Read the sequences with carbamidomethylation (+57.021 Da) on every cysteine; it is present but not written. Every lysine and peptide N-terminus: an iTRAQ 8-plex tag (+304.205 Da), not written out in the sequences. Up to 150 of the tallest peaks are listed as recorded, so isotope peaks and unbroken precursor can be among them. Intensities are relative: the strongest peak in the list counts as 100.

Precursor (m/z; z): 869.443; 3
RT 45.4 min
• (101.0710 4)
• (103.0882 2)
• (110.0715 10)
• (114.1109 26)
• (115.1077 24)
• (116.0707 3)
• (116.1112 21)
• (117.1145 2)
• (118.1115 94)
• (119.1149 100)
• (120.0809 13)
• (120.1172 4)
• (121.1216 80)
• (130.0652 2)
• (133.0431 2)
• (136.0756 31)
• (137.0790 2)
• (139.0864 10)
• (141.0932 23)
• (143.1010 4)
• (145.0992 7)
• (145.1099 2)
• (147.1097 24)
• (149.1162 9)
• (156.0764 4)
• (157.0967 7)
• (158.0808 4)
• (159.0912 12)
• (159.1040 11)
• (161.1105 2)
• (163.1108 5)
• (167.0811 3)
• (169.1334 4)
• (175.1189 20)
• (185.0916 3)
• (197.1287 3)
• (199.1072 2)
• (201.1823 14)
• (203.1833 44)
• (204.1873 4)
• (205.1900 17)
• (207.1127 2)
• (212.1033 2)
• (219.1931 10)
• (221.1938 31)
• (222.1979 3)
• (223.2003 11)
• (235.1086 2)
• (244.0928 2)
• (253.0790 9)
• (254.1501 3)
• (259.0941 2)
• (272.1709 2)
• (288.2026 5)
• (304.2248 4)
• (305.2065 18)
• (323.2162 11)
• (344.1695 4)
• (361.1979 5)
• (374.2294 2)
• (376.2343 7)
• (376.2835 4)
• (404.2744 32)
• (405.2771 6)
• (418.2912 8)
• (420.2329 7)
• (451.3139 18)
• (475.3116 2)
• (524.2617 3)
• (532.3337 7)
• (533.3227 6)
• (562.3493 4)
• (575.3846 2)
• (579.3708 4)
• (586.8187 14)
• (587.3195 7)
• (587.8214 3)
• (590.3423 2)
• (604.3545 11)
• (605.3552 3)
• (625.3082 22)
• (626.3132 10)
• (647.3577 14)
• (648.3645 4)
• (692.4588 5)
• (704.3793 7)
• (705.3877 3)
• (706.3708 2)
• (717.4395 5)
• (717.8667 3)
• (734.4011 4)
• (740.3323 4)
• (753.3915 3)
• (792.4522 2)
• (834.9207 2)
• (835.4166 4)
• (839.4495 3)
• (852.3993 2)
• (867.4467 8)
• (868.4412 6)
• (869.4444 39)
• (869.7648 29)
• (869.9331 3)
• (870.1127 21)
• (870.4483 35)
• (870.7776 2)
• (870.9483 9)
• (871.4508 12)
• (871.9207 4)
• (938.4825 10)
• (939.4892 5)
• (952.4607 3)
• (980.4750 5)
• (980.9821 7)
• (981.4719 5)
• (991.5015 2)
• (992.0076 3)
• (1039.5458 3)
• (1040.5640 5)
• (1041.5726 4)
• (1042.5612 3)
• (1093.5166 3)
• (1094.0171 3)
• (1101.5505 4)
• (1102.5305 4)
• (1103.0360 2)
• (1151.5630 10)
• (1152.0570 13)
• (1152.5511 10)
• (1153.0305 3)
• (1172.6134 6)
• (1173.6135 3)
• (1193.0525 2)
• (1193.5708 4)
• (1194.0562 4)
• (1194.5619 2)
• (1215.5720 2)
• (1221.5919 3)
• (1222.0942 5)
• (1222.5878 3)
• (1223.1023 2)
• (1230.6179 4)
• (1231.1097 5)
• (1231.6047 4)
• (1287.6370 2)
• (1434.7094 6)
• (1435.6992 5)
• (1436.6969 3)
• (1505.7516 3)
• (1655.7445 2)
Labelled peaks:
175.1189 → y1 +R
361.1979 → y2 +W
524.2617 → y3 +Y
625.3082 → y4 +T
740.3323 → y5 +D
1172.6134 → y6 +K
586.8187 → y6++
1287.6370 → y7 +D
717.8667 → y8++ +F
1505.7516 → y9 +A
753.3915 → y9++
834.9207 → y10++ +Y
980.4750 → y13++ +GYA
404.2744 → b1 +V
532.3337 → b2 +Q
647.3577 → b3 +D
704.3793 → b4 +G
867.4467 → b5 +Y
938.4825 → b6 +A
1101.5505 → b7 +Y
1434.7094 → b10 +AFD
991.5015 → b12++ +KD
344.1695 → y2-NH3
1093.5166 → y15-NH3++
376.2835 → a1
839.4495 → a5
101.0710 → imm Q
136.0756 → imm Y
159.0912 → imm W
114.1109 → reporter ion
115.1077 → reporter ion
116.1112 → reporter ion
117.1145 → reporter ion
118.1115 → reporter ion
119.1149 → reporter ion
120.1172 → reporter ion
121.1216 → reporter ion
137.0790 → imm Y isotope
405.2771 → b1 isotope
587.3195 → y6++ isotope
587.8214 → y6++ 2nd isotope
626.3132 → y4 isotope
648.3645 → b3 isotope
705.3877 → b4 isotope
835.4166 → y10++ isotope
939.4892 → b6 isotope
980.9821 → y13++ isotope
992.0076 → b12++ isotope
1094.0171 → y15-NH3++ isotope
1173.6135 → y6 isotope
Leading candidate: VQDGYAYAFDKDTYWR - 0.99
PTMs: only the fixed ones
Molecular formula: C107[13C]14H172N28[15N]2O34
Calculated mass: 2605.3063 Da
Share of listed intensity explained: 47%
Bond coverage: 15 of 15
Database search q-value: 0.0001
From protein: Metalloendopeptidase (C7M84_020532, A0A3R7QAF3)
Protein positions: 179-194
Protein's organism: Penaeus vannamei
Neutral mass: 2605.307 Da
Peptide ends: one end was not made by the enzyme
Order not fixed by the main ion series: none

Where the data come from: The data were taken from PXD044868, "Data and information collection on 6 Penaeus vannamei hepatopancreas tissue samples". Material from Penaeus vannamei was analysed. Sample conditions: material: hepatopancreas; treatment: white spot syndrome virus infection; time: 12 h post infection. Proteins were subjected to digestion with trypsin. MS instrument: Q Exactive HF.